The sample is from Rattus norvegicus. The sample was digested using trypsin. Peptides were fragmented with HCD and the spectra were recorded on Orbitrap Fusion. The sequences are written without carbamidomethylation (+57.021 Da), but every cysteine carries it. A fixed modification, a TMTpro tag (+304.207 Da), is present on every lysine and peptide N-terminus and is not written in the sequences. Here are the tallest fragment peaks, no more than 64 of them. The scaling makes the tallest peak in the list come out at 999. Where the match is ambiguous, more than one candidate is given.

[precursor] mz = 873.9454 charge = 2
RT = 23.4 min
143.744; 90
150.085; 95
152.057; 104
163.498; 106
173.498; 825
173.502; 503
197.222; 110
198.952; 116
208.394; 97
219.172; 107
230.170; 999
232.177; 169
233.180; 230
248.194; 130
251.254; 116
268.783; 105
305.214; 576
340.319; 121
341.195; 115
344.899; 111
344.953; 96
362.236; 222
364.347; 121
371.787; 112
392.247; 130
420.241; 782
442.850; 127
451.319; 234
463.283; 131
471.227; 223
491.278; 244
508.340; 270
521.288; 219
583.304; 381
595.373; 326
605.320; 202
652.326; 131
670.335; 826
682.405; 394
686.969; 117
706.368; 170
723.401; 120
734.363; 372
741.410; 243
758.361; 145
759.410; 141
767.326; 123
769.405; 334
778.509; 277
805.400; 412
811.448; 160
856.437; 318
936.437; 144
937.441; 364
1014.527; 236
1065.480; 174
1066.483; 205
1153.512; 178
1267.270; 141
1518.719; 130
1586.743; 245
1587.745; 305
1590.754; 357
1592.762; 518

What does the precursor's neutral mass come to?
It comes to 1745.876 Da, via (m/z − 1.00728) × 2.

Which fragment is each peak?
451.319 y1+, 508.340 y2+, 595.373 y3+, 682.405 y4+, 811.448 y5+, 362.236 b1+, 491.278 b2+, 605.320 b3+, 734.363 b4+, 805.400 b5+, 936.437 b6+, 1065.480 b7+, 463.283 a2+, 706.368 a4+, 305.214 cleaved tag, 1066.483 b7+ 13C

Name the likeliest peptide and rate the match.
GENEAMESSGK (confident)

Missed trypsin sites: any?
It has none.

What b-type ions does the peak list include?
b1, b2, b3, b4, b5, b6 and b7.

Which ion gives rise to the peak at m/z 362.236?
m/z 362.236 is identified as b1+, representing the first residue (G), charge 1+.

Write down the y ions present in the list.
y1, y2, y3, y4 and y5.